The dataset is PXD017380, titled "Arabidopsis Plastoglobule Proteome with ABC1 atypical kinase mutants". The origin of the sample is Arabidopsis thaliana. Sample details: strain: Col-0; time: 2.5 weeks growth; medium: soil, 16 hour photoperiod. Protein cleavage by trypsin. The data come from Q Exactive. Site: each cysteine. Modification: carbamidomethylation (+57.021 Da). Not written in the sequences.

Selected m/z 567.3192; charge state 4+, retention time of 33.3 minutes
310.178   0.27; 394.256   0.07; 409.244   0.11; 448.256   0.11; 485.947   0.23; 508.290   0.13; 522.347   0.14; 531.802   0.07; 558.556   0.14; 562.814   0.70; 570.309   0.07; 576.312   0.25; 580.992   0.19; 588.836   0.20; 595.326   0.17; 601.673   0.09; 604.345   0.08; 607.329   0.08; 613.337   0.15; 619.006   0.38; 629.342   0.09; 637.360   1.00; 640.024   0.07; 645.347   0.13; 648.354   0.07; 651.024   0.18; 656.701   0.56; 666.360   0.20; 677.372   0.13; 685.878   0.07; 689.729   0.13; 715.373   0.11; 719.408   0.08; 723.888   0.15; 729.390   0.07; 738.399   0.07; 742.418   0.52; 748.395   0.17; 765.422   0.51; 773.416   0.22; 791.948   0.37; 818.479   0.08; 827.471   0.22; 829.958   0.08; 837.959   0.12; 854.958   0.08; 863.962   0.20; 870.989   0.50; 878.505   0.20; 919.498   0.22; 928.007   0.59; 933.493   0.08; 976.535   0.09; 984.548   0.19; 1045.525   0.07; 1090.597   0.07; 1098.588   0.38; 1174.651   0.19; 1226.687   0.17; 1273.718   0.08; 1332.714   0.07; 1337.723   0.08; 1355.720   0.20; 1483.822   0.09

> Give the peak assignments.
ion	m/z
y2	310.178
y3	409.244
y5	637.360
y6	765.422
y7	878.505
y9	1098.588
y10	1226.687
y11	1355.720
y12	1483.822
y12^2	742.418
y13^2	791.948
y14^2	827.471
y15^2	870.989
y15^3	580.992
y16^2	928.007
y16^3	619.006
y17^2	984.548
y17^3	656.701
y18^3	689.729
b6	613.337
y6-17	748.395
y11-18	1337.723
y16-17^2	919.498
b5-18	508.290
b6-18	595.326
b7-18	666.360
b12-18^2	604.345
b13-18^2	685.878
b16-18^2	863.962
p-18^4	562.814

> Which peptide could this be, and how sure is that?
QAVLNSAVKEKGYLQDLVYK
ID confidence: very strong

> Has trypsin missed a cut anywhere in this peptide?
The missed-cleavage count is 2, with no cut after K9 and K11.

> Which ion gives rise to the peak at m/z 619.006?
m/z 619.006 is labelled y16^3, which refers to the last 16 residues (NSAVKEKGYLQDLVYK), charge 3+.

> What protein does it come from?
Thylakoid lumenal 16.5 kDa protein, chloroplastic (At4g02530, O22773), residues 99 to 118; the same sequence is also encoded elsewhere (other genes: 3).